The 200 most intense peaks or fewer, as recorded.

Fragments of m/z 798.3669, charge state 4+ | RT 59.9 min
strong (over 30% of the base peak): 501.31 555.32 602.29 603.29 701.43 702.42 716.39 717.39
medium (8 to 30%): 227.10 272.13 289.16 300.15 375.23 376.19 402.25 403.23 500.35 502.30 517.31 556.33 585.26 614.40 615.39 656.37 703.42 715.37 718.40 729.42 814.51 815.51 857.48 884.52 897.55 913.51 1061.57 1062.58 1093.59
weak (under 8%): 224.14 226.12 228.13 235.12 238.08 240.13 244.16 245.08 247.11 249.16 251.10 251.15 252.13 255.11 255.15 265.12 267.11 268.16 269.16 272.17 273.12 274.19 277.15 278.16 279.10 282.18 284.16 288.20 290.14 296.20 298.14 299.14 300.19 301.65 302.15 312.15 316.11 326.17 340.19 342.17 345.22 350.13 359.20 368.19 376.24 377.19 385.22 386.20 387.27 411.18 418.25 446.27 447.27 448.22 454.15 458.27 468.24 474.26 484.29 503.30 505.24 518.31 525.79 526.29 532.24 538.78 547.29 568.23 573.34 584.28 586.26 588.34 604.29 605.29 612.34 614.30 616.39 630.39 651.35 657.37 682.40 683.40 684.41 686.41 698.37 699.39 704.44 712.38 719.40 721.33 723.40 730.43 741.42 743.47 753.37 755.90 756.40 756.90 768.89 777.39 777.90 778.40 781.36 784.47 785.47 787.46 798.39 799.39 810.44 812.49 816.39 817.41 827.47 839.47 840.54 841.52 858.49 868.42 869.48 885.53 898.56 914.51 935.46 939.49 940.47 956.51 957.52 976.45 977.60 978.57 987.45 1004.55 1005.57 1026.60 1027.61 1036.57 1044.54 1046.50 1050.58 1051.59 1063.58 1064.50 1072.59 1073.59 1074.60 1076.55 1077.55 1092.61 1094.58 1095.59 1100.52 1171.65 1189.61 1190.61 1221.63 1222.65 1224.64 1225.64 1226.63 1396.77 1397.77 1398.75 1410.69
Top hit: VGTKC(cam)C(cam)TLPESNRM(ox)SC(cam)AEDYLSLVLN(deam)R (70%)
Explained peaks: 240.13 b3-H2O | 273.12 y2-NH3 | 386.20 y3-NH3 | 403.23 y3 | 502.30 y4 | 503.30 y4 M+1 | 615.39 y5 | 616.39 y5 M+1 | 684.41 y6-H2O | 702.42 y6 | 703.42 y6 M+1 | 815.51 y7 | 978.57 y8 | 1076.55 y9-NH3 | 1093.59 y9 | 1222.65 y10

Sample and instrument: This one is from Vicugna pacos. Experimental condition: material: follicular fluid; time: preovulatory (7-9 mm follicles). The protease used was trypsin. Measured on Q Exactive (HCD).